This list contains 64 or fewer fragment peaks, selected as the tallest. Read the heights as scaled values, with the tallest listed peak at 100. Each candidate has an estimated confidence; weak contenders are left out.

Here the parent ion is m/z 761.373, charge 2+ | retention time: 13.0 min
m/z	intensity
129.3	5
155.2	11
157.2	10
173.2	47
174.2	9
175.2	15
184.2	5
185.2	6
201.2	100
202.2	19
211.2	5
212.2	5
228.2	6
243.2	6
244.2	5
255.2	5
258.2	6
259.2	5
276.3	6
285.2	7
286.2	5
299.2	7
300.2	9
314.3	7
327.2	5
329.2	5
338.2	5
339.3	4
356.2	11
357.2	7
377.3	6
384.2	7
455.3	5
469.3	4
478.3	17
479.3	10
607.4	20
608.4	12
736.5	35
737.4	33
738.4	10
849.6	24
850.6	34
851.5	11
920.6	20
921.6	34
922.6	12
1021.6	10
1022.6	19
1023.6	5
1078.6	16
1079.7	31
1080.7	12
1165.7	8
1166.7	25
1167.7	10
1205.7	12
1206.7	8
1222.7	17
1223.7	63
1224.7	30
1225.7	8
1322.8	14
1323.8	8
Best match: AEVGSGTAIEETTTR
Confidence in the match: 99%
Molecular formula: C61H104N18O27
Calculated mass: 1520.7318 Da
Matched intensity: 42%
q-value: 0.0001
Residues the ladder does not order: A1-E2
Peak assignments:
129.3	5	?
155.2	11	?
157.2	10	y1-18
173.2	47	a2
174.2	9	?
175.2	15	y1
184.2	5	b2-17
185.2	6	?
201.2	100	b2
202.2	19	?
211.2	5	?
212.2	5	?
228.2	6	?
243.2	6	?
244.2	5	?
255.2	5	?
258.2	6	y2-18
259.2	5	?
276.3	6	y2
285.2	7	?
286.2	5	?
299.2	7	?
300.2	9	b3
314.3	7	?
327.2	5	?
329.2	5	a4
338.2	5	?
339.3	4	?
356.2	11	?
357.2	7	?
377.3	6	y3
384.2	7	?
455.3	5	?
469.3	4	?
478.3	17	y4
479.3	10	?
607.4	20	y5
608.4	12	?
736.5	35	y6
737.4	33	?
738.4	10	?
849.6	24	y7
850.6	34	?
851.5	11	?
920.6	20	y8
921.6	34	?
922.6	12	?
1021.6	10	y9
1022.6	19	?
1023.6	5	?
1078.6	16	y10
1079.7	31	?
1080.7	12	?
1165.7	8	y11
1166.7	25	?
1167.7	10	?
1205.7	12	y12-17
1206.7	8	y12-17 isotope
1222.7	17	y12
1223.7	63	?
1224.7	30	?
1225.7	8	?
1322.8	14	?
1323.8	8	?

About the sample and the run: Material from Apis mellifera was analysed. The sample: material: hemocytes; extract: cell-surface tryptic shaving peptides. The digestion used trypsin. Instrument: Orbitrap Exploris 240, HCD. Fragments were measured at unit resolution, so match them within 0.5 m/z.